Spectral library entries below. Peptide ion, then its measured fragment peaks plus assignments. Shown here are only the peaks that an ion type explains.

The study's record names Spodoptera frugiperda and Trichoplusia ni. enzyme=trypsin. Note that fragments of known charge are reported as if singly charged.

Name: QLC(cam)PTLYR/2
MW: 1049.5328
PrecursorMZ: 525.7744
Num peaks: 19
133.043 29 immonium C(cam)
136.076 4 immonium Y
175.120 11 y1
214.155 24 a2
224.140 11 b2-H2O
242.150 5 b2
325.187 10 y5(2+)
338.182 8 y2
359.141 3 int C(cam)PT
384.169 8 b3-H2O
385.156 10 b3-NH3
396.199 3 y6-H2O(2+)
402.182 3 b3
405.202 3 y6(2+)
451.267 3 y3
552.315 10 y4
649.367 100 y5
809.400 75 y6
922.485 8 y7
ID confidence: 99%